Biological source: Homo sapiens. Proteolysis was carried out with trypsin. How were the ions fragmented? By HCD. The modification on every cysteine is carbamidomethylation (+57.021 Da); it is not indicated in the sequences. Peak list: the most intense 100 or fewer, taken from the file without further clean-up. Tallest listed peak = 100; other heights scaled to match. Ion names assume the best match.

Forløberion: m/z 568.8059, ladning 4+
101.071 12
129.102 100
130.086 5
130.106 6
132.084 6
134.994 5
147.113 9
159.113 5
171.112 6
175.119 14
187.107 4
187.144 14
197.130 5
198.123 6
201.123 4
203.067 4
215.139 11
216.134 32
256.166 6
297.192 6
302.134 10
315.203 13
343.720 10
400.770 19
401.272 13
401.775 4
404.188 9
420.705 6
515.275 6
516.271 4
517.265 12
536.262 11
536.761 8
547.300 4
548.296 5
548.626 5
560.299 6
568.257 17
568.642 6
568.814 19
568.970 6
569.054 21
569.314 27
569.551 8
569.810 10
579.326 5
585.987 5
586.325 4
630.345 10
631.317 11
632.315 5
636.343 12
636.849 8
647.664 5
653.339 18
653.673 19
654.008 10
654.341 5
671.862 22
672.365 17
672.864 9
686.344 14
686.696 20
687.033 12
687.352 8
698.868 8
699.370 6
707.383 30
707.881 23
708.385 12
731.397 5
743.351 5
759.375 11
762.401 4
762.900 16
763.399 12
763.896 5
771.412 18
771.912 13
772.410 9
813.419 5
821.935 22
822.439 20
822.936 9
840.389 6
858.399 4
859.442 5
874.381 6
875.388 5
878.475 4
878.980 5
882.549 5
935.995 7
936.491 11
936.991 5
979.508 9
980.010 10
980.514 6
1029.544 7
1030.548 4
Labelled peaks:
- 101.07: imm. Q
- 129.10: y1-18
- 130.09: y1-17
- 130.11: y1-18 13C
- 147.11: y1
- 159.11: int(VS-28)
- 187.11: int(VS)
- 187.14: int(LT-28)
- 197.13: int(LT-18)
- 198.12: b2-18
- 201.12: y2-17
- 203.07: int(SD)
- 215.14: int(LT)
- 216.13: b2
- 297.19: b3-18
- 302.13: int(VSD)
- 315.20: b3
- 343.72: y6^2
- 515.28: y9^2
- 517.27: b5
- 548.30: y15^3
- 548.63: y15^3 13C
- 579.33: y10^2
- 585.99: y16^3
- 586.33: y16^3 13C
- 630.35: b6
- 636.34: y11^2
- 636.85: y11^2 13C
- 653.34: y18^3
- 653.67: y18^3 13C
- 654.01: y18^3 13C2
- 654.34: y18^3 13C3
- 671.86: y12^2
- 672.37: y12^2 13C
- 672.86: y12^2 13C2
- 698.87: y13-17^2
- 699.37: y13-17^2 13C
- 707.38: y13^2
- 707.88: y13^2 13C
- 708.39: y13^2 13C2
- 731.40: b7
- 762.40: y14-18^2
- 762.90: y14-17^2
- 763.40: y14-17^2 13C
- 763.90: y14-17^2 13C2
- 771.41: y14^2
- 771.91: y14^2 13C
- 772.41: y14^2 13C2
- 813.42: y15-17^2
- 821.94: y15^2
- 822.44: y15^2 13C
- 822.94: y15^2 13C2
- 878.48: y16^2
- 878.98: y16^2 13C
- 936.00: y17^2
- 936.49: y17^2 13C
- 936.99: y17^2 13C2
- 979.51: y18^2
- 980.01: y18^2 13C
- 980.51: y18^2 13C2
- 1029.54: y9
- 1030.55: y9 13C
Assignment: SKVSDLTQAANKNNDALRQAK
Conf.: 99%
PTMs: none | Chemical formula: C93H162N32O34 | Calculated monoisotopic mass: 2271.1931 Da | Error: +0.6 ppm | Taxon: Homo sapiens | Measured neutral mass: 2271.194 Da